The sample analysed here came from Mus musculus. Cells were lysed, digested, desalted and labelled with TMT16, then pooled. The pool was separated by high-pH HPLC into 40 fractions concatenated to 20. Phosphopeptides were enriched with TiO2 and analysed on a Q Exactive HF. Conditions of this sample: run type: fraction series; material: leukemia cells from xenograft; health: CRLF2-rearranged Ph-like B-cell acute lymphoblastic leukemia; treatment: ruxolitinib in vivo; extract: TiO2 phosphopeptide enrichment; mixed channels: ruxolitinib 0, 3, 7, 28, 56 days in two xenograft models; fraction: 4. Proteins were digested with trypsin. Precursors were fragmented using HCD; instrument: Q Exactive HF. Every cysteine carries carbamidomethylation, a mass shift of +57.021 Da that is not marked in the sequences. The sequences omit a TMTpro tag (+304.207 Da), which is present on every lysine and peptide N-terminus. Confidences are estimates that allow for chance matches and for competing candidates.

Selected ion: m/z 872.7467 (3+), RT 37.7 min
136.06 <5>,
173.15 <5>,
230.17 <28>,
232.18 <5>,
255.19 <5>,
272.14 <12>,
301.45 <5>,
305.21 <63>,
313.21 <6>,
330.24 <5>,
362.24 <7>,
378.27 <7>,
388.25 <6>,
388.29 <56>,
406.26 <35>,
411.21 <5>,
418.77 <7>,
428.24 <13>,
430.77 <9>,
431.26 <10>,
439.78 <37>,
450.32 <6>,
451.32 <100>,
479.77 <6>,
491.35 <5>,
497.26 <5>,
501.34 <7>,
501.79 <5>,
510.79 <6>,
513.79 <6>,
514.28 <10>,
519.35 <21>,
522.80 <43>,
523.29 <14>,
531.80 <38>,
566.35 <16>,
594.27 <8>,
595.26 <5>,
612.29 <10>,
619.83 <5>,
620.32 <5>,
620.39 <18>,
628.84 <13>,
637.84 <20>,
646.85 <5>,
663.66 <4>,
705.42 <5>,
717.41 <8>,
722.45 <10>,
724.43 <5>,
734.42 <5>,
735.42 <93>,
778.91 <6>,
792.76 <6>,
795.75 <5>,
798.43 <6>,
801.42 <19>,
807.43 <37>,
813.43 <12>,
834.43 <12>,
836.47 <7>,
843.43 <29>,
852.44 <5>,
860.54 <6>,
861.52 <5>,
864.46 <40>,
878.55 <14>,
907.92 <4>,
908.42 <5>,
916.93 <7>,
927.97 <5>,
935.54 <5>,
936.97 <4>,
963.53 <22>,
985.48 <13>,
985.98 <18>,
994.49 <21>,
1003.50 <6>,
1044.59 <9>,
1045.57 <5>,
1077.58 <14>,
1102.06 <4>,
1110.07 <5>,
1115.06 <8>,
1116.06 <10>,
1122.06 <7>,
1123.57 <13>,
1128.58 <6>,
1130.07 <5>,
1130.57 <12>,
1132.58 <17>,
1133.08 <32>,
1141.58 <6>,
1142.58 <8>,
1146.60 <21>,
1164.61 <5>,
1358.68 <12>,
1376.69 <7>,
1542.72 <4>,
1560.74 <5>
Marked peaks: 451.32 -> y1, 566.35 -> y2, 722.45 -> y3, 878.55 -> y4, 439.78 -> y4(2+), 406.26 -> b1, 519.35 -> b2, 620.39 -> b3, 735.42 -> b4, 864.46 -> b5, 963.53 -> b6, 1077.58 -> b7, 705.42 -> y3-NH3, 860.54 -> y4-H2O, 861.52 -> y4-NH3, 430.77 -> y4-H2O(2+), 431.26 -> y4-NH3(2+), 531.80 -> y6-H3PO4(2+), 637.84 -> y8-H3PO4(2+), 501.34 -> b2-H2O, 717.41 -> b4-H2O, 1146.60 -> b8-H3PO4, 1358.68 -> b10-H3PO4, 378.27 -> a1, 491.35 -> a2, 836.47 -> a5, 935.54 -> a6, 272.14 -> int DR, 313.21 -> int RR, 428.24 -> int DRR, 305.21 -> whole tag
Proposed peptide: TLTDEVNS[Phospho]PDS[Phospho]DRRDK
Estimated confidence: 0.99
Chemical formula: C89[13C]14H174N26[15N]4O44P2 | Calculated mass: 2615.2127 Da | Precursor mass error: +2.1 ppm | Matched intensity: 50% | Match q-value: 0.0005 | Species: Mus musculus | Observed mass: 2615.218 Da | Stretches of unproven order: S8-D12